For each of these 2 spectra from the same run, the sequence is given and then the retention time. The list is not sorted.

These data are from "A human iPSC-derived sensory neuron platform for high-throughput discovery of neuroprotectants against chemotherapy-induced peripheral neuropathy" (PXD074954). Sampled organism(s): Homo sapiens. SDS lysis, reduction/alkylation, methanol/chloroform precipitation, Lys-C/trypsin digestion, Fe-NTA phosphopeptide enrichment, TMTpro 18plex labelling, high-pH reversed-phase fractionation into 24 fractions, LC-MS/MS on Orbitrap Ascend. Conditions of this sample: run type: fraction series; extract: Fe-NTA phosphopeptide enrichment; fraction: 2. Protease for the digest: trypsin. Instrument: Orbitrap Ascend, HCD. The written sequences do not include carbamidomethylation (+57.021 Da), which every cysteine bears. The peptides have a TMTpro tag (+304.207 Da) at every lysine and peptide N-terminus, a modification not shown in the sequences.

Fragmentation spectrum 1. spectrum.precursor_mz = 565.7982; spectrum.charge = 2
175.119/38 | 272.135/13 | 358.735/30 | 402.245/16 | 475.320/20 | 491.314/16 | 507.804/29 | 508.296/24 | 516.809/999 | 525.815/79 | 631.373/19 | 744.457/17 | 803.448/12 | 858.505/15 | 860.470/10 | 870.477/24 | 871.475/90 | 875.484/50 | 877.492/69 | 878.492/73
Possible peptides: {"SVAS(ph)LNR": "very likely"}
Interpreted peaks: {"175.119": "y1", "272.135": "y2-NH3", "402.245": "y3", "491.314": "b2", "516.809": "parent-H3PO4 2+", "631.373": "b4-H3PO4", "744.457": "b5-H3PO4", "858.505": "b6-H3PO4"}
RT: 35.7 min

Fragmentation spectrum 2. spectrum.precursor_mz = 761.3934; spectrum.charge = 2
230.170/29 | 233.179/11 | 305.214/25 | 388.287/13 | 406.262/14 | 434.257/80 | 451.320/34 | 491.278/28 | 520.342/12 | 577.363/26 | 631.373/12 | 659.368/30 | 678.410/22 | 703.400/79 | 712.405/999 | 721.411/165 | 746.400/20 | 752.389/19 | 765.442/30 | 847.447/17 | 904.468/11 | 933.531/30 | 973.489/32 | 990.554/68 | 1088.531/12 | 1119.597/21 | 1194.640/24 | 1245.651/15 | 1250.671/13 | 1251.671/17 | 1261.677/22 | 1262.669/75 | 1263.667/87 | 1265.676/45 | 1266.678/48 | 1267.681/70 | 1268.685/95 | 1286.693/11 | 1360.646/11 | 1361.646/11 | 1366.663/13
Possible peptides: {"EGPASTGS(ph)K": "near certain"}
Interpreted peaks: {"305.214": "intact tag", "406.262": "a1", "434.257": "b1", "451.320": "y1", "491.278": "b2", "520.342": "y2-H3PO4", "577.363": "y3-H3PO4", "631.373": "a4", "659.368": "b4", "678.410": "y4-H3PO4", "712.405": "parent-H3PO4 2+", "746.400": "b5", "752.389": "parent-H2O 2+", "765.442": "y5-H3PO4", "847.447": "b6", "904.468": "b7", "933.531": "y7-H3PO4", "973.489": "b8-H3PO4", "990.554": "y8-H3PO4", "1088.531": "y8"}
RT: 32.4 min